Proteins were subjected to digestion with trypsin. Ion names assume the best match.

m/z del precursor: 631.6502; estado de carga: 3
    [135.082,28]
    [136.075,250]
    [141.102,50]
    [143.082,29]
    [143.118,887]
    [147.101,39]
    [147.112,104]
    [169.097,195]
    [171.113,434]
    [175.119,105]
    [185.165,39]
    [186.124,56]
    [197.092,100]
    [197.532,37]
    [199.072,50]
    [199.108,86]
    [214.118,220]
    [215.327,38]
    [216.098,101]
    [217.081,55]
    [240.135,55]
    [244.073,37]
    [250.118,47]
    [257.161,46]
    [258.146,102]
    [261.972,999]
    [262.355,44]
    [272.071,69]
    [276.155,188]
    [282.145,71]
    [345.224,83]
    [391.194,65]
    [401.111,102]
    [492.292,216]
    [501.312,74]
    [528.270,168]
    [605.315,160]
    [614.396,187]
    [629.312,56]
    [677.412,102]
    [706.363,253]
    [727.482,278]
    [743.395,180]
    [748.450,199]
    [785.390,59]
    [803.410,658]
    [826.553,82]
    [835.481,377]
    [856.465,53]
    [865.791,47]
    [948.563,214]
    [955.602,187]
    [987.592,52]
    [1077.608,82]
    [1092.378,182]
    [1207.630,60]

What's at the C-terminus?
Arginine, written R.

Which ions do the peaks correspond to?
175.119 -> y1 +R; 345.224 -> y3 +GI; 492.292 -> y4 +F; 677.412 -> y5 +K(cam); 748.450 -> y6 +A; 835.481 -> y7 +S; 948.563 -> y8 +L; 1077.608 -> y9 +E; 214.118 -> b2 +VN; 197.092 -> b2-NH3; 186.124 -> a2

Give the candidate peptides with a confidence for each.
1. VNTDEQEELSAK(cam)FGIR: high, 90%

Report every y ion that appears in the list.
y1, y3, y4, y5, y6, y7, y8 and y9.